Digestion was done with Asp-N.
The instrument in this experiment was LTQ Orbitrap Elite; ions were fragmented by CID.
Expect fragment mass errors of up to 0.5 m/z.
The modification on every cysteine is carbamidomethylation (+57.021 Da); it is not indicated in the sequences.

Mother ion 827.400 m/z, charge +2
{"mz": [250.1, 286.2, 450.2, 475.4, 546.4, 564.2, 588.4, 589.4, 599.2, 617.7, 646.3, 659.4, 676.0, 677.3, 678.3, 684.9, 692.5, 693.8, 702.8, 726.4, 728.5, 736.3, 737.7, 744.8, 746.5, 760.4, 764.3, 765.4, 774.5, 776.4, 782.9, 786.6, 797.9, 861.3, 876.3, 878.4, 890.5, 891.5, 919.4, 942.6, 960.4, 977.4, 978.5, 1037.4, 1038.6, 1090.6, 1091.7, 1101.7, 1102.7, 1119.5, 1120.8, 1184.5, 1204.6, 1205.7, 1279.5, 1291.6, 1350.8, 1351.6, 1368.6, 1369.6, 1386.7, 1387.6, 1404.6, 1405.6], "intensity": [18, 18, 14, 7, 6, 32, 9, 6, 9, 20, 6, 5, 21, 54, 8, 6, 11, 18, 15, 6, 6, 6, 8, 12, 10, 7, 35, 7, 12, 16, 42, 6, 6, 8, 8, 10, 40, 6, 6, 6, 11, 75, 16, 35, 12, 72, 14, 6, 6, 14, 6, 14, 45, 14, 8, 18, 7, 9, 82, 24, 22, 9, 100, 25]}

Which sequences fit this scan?
1) DGIPSFFNVLNSLCA (firm)

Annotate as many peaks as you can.
y2 250.1, y4 450.2, y5 564.2, y6 677.3, y7 776.4, y8 890.5, y9 1037.4, y10 1184.5, y12 1368.6, b3 286.2, b7 764.3, b8 878.4, b9 977.4, b10 1090.6, b11 1204.6, b12 1291.6, b13 1404.6, y6-H2O 659.4, y12-NH3 1351.6, b6-H2O 599.2, b8-NH3 861.3, b9-NH3 960.4, b13-H2O 1386.7, a7 736.3, y6 isotope 678.3, b7 isotope 765.4, y8 isotope 891.5, b9 isotope 978.5, y9 isotope 1038.6, b10 isotope 1091.7, b11 isotope 1205.7, y12 isotope 1369.6, b13-H2O isotope 1387.6, b13 isotope 1405.6